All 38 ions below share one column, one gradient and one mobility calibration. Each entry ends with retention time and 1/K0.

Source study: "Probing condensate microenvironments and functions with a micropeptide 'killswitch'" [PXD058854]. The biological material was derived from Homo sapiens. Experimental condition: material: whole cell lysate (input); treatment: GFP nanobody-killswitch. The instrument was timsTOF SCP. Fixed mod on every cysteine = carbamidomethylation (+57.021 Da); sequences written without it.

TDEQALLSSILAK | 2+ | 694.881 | 47.8 min | 0.976
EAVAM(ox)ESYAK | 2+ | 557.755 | 19.8 min | 0.888
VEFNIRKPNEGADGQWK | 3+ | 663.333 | 27.2 min | 0.856
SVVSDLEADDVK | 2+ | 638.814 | 30.8 min | 0.945
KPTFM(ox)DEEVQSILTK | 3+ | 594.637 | 43.1 min | 0.793
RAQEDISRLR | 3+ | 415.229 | 13.7 min | 0.735
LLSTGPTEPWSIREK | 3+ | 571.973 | 33.6 min | 0.841
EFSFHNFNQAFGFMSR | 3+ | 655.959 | 50.4 min | 0.865
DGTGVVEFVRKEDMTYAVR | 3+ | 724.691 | 38.9 min | 0.941
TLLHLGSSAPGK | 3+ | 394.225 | 24.7 min | 0.740
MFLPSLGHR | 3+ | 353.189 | 34.2 min | 0.686
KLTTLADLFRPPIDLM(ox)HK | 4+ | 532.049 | 48.7 min | 0.831
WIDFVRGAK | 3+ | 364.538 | 32.3 min | 0.695
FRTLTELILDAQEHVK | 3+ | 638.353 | 48.8 min | 0.914
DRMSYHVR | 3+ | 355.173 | 12.4 min | 0.671
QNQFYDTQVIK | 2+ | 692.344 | 29.3 min | 0.954
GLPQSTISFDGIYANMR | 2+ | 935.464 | 47.1 min | 1.123
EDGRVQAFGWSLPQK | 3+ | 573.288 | 38.2 min | 0.843
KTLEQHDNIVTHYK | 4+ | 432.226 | 14.5 min | 0.760
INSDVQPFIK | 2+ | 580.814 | 31.0 min | 0.895
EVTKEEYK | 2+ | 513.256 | 12.7 min | 0.859
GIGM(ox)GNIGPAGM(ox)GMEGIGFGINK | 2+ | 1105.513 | 42.6 min | 1.221
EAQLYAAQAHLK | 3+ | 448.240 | 21.9 min | 0.771
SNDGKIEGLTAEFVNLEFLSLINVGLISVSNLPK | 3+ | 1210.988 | 65.0 min | 1.167
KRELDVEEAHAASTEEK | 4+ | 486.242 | 13.6 min | 0.857
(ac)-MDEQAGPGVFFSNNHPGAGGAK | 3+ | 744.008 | 40.6 min | 0.934
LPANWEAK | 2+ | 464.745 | 21.6 min | 0.799
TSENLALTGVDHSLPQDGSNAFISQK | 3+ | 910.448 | 39.1 min | 1.001
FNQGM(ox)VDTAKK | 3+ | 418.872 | 15.0 min | 0.714
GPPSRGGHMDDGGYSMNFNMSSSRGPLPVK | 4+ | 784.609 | 33.8 min | 1.041
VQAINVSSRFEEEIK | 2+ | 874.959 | 33.9 min | 1.174
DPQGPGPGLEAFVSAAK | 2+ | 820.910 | 43.6 min | 1.061
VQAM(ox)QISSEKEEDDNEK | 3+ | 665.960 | 16.4 min | 0.933
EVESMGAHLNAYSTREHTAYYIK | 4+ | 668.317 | 28.2 min | 0.912
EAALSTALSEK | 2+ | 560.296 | 24.9 min | 0.891
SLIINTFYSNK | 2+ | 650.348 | 40.0 min | 0.967
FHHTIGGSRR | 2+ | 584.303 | 10.5 min | 0.924
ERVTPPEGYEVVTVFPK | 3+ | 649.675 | 40.1 min | 0.955